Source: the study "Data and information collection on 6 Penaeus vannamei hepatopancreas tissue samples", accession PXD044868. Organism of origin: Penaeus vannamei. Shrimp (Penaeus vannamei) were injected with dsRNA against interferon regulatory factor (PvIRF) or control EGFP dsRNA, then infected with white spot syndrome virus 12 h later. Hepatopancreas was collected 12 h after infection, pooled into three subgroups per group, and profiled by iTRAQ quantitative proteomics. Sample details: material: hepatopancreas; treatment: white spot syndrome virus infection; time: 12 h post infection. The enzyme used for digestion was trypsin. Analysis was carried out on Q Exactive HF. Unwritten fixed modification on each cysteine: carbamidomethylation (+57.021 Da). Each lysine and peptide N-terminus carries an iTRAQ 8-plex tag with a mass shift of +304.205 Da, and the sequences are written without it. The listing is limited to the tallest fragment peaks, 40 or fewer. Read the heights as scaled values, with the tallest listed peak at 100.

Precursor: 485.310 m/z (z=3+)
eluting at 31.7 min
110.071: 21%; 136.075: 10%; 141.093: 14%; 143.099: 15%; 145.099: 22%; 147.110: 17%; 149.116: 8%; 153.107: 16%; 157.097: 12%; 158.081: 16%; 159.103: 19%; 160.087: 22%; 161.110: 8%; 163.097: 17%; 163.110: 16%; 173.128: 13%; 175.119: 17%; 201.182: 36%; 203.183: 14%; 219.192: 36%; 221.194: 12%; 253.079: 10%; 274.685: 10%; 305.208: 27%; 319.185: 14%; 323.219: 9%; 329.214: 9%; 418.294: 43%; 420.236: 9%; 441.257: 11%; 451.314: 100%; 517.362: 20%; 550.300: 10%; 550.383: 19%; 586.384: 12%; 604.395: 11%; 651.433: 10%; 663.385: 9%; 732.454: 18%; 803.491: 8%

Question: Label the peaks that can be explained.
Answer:
m/z 418.29: b1
m/z 451.31: y1
m/z 517.36: b2
m/z 550.38: y2
m/z 586.38: b3-H2O
m/z 604.40: b3
m/z 651.43: y3
m/z 732.45: b5
m/z 803.49: b6

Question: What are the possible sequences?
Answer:
* LVSAGATVK (confidence 99%)

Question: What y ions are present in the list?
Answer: y1, y2 and y3.

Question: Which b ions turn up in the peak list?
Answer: b1, b2, b3, b5 and b6.

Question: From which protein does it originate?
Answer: Fatty acid synthase (FAS, F8RHR0), residues 1281 to 1289; number of other genes with the same peptide: 1.

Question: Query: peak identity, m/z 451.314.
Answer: That's y1 at m/z 451.314, in other words the last residue (K), charge 1+.